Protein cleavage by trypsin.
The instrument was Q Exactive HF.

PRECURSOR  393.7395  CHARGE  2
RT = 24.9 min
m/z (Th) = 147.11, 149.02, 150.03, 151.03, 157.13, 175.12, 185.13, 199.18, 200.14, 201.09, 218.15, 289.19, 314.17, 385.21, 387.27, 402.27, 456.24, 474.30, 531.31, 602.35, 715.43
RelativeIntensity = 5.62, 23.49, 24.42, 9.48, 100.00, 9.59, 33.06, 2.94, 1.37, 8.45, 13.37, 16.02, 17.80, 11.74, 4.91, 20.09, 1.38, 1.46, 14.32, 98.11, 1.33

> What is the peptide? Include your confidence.
ALAQ[Deamidated]LAAK (99%)

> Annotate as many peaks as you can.
147.11: y1; 157.13: a2; 185.13: b2; 200.14: y2-H2O; 201.09: int(AQ[Deamidated]); 218.15: y2; 289.19: y3; 314.17: int(LAQ[Deamidated]); 385.21: b4; 402.27: y4; 531.31: y5; 602.35: y6; 715.43: y7

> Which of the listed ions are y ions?
y1, y2, y3, y4, y5, y6 and y7.

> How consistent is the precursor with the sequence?
Since the calculated m/z is 393.7396, the error works out to -0.3 ppm.

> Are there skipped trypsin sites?
No site was missed.